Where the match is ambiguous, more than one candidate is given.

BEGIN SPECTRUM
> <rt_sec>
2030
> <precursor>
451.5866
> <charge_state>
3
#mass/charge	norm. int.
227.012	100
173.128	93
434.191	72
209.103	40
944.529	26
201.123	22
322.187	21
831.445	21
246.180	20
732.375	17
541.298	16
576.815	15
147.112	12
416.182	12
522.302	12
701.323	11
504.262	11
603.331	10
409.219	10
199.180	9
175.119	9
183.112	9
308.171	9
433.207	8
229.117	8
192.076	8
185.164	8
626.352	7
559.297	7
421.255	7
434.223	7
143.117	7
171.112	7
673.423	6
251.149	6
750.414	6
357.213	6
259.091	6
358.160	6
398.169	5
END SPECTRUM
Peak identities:
mz,ion
143.117,internal-VA-CO
147.112,y1
171.112,internal-VA
173.128,a2
183.112,b2-H2O
201.123,b2
209.103,internal-AH
229.117,internal-VE
246.180,y2
251.149,internal-HL
259.091,internal-EE
308.171,internal-VAH
322.187,internal-AHL
357.213,y3-H2O
358.160,internal-EVE
409.219,b4
421.255,internal-VAHL
504.262,y4
522.302,b5
541.298,y9 2+
576.815,y10 2+
603.331,y5
626.352,y11 2+
732.375,y6
750.414,b7
831.445,y7
944.529,y8
Best hit: TVAHLVEVEEVK 99%
Elemental formula: C60H101N15O20
Mass error: +2.4 ppm
Cleavages seen: 10 of 11
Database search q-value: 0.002
Order taken from the database: none

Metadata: Ancient human dental calculus from archaeological individuals of the Eurasian steppe was analysed by shotgun proteomics to detect dietary proteins, especially milk proteins, as evidence of dairying. This deposit adds raw data for several individuals plus the extraction blanks processed alongside them. The sample: organism: Homo sapiens; material: dental calculus. The enzyme used for digestion was trypsin. Run on Q Exactive HF, fragmented with HCD.